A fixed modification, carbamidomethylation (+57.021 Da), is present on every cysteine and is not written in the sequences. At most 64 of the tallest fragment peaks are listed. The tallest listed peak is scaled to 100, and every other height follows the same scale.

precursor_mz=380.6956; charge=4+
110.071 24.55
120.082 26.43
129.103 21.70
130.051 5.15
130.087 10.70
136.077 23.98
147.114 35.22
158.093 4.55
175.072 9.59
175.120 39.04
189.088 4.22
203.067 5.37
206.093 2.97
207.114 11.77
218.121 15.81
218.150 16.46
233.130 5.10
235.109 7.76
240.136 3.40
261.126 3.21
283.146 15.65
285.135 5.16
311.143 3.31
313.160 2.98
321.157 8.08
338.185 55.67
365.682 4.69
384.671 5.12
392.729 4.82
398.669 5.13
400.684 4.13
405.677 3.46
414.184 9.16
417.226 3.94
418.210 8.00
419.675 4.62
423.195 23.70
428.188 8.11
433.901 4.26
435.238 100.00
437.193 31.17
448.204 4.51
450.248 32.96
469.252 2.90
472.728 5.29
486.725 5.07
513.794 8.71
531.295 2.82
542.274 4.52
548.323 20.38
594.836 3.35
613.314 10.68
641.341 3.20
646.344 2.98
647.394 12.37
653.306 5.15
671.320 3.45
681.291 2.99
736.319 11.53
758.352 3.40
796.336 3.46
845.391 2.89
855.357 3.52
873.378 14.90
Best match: DSEKEFHVLPYR (near certain)
Modified residues: none
Elemental formula: C69H102N18O21
Theoretical neutral mass: 1518.7467 Da
Precursor error: +4.3 ppm
Share of listed intensity explained: 60%
Source protein: Protein odr-4 homolog (ODR4, Q5SWX8)
Species: Homo sapiens
Measured neutral mass: 1518.753 Da
Residues whose order the peaks leave open: D1-S2, K4-F6
Fragment annotation:
y3	435.24
y2	338.19
y1	175.12
b7²⁺	437.19
Imm-F	120.08
Imm-H	110.07
Imm-Y	136.08
y4	548.32
y3²⁺	218.12
b7	873.38
y5	647.39
b6	736.32
a2	175.07
b7-H2O²⁺	428.19
y2-NH3	321.16
y3-NH3	418.21
b2	203.07
internal-FH	285.14
internal-PY-CO	233.13
b8²⁺	486.73
y6²⁺	392.73
y1-NH3	158.09
internal-KEFH	542.27
y3-H2O	417.23
y9²⁺	594.84
internal-PY	261.13
y4-NH3	531.30

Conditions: Sample organism: Homo sapiens. Protein digestion was performed with trypsin. Precursors were fragmented using HCD.